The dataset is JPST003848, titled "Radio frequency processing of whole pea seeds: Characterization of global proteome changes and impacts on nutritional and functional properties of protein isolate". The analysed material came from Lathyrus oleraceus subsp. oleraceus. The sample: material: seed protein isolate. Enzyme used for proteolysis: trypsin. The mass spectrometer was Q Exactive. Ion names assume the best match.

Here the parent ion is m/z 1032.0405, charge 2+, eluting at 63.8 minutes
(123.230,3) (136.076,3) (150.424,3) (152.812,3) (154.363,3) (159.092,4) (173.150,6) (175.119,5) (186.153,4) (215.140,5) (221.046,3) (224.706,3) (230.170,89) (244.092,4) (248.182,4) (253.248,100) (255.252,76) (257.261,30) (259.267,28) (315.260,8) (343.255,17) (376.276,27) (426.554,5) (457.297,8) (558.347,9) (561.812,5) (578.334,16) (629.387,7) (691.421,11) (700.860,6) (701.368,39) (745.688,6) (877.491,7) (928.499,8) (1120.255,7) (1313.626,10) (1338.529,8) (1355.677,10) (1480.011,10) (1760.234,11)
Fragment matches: y1+ (376.28); y3+ (578.33); y4+ (691.42); y5+ (877.49); b1+ (343.26); b2+ (457.30); b4+ (701.37); b6+ (928.50); a1+ (315.26); a3+ (558.35); Imm-W (159.09); whole tag (230.17)
Interpretation: [+229.1629]-LNEDINEEWISDK[+229.1629] (99%)
Modified residues: a TMT 6/10/11-plex tag on the N-terminus and a TMT 6/10/11-plex tag on K13
Formula: C85[13C]8H145N19[15N]2O31
Error: +1.9 ppm
Share of listed intensity explained: 40%
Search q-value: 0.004
Protein's organism: Pisum sativum
Residues the ladder does not order: E3-D4, I5-N6, S11-D12